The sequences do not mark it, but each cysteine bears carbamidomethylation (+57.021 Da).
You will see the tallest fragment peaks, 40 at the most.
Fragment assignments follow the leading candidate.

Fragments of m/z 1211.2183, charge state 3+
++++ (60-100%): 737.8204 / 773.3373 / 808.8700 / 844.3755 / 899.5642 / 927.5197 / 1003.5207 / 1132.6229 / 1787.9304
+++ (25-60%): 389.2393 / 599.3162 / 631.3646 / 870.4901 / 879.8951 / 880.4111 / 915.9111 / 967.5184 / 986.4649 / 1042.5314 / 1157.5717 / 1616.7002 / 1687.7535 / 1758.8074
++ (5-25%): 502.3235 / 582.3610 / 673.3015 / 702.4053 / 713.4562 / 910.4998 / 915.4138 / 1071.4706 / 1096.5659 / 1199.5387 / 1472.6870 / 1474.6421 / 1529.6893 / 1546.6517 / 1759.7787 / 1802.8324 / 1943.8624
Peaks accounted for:
b14++: 773.3373
b16++: 844.3755
y9: 927.5197
b15++: 808.8700
b13++: 737.8204
b9: 986.4649
b16: 1687.7535
b17++: 879.8951
y10: 1042.5314
b18++ M+1: 915.9111
y3: 389.2393
y11: 1157.5717
y8: 870.4901
b17: 1758.8074
b15: 1616.7002
y5: 631.3646
y15: 1529.6893
y6: 702.4053
b18++: 915.4138
y4: 502.3235
b19: 1943.8624
b12++: 673.3015
y14: 1472.6870
b13: 1474.6421
b22-NH3++: 1071.4706
y9-NH3: 910.4998
Best hit: RPQFSPTGDCQAEAAAAANGTGGEEDDGPAAELLEK as its M+1 isotope
Estimated probability: 70%
Close rivals: RPQFSPTGDCQAEAAAAAN[+0.9840]GTGGEEDDGPAAELLEK (confidence 20%)
Source protein: HEAT repeat-containing protein 3 (HEATR3, Q7Z4Q2)
Location: 11-46
Organism: Homo sapiens

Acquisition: Species: Homo sapiens. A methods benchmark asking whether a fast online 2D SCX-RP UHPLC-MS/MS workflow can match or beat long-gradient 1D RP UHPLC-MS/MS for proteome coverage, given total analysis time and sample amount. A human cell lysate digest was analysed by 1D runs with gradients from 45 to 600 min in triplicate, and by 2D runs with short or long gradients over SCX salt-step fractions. The enzyme used for digestion was trypsin. Peptides were fragmented with HCD.